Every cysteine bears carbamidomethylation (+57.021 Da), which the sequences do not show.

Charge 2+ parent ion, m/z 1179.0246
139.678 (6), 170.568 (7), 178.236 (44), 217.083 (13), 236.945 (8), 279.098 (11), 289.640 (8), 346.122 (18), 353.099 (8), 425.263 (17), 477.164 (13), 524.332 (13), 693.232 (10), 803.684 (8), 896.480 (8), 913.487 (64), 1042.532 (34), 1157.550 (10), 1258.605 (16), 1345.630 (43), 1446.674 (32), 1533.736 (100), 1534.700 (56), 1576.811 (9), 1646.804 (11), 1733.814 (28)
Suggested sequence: DYSEESISTSTDEPYEVHLR, probability 0.99
Modified residues: none
Calculated mass: 2356.0343 Da
Precursor mass error: +0.2 ppm
Explained intensity: 73%
Bonds covered: 12 of 19
Interpreted peaks: {"y13": 1533.736, "y7": 913.487, "y11": 1345.630, "y8": 1042.532, "y12": 1446.674, "y15": 1733.814, "internal SEE": 346.122, "y3": 425.263, "y10": 1258.605, "b4-H2O": 477.164, "internal SE": 217.083, "y4": 524.332, "b2": 279.098, "y14": 1646.804, "y9": 1157.550, "b6-H2O": 693.232}

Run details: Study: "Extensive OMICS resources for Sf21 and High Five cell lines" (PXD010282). The study covers Spodoptera frugiperda and Trichoplusia ni. Recorded for this sample: strain: High Five; material: cells; extract: tryptic peptides, high pH reversed-phase prefractionated; method: MaxQuant Andromeda peak list, HCD FTMS. The digestion used trypsin. Charge deconvolution was applied to those fragments whose charge was readable.